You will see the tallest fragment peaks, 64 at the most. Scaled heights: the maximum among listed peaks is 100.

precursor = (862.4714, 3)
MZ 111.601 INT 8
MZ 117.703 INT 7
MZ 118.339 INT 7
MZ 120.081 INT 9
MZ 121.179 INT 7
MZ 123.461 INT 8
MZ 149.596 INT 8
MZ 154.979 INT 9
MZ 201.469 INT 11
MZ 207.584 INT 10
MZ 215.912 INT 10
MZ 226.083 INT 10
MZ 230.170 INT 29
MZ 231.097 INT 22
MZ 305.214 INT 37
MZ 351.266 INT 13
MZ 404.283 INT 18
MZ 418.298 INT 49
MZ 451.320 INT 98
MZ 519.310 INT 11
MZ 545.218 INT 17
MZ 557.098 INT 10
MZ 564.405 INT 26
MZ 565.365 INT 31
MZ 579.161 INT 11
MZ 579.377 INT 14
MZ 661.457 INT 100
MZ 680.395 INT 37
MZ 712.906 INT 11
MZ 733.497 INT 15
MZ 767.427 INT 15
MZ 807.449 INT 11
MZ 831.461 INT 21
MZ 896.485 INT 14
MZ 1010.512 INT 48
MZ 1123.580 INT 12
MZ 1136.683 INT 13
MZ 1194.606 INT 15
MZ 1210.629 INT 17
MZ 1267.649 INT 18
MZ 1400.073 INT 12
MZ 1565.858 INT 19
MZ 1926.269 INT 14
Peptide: (tmtpro)-IFN(deam)SGADLSGITEENAPLK(tmtpro), high, 99%
Elemental formula: C102[13C]14H187N23[15N]4O38
Monoisotopic mass: 2584.3881 Da
Precursor mass error: +1.6 ppm
Bonds covered: 10 of 18
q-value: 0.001
Protein match: Alpha-1-antitrypsin 1-5 (Serpina1e, Q00898)
Taxon: Mus musculus
Assigned peaks:
- 661.457: y3
- 451.320: y1
- 418.298: b1
- 1010.512: b7
- 305.214: whole tag
- 680.395: b3
- 565.365: b2
- 564.405: y2
- 231.097: internal TE
- 1267.649: b10
- 1210.629: b9
- 767.427: b4
- 120.081: imm. F

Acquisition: The sample was obtained from Mus musculus. Protease: trypsin. Mass spectrometer used: Orbitrap Fusion Lumos.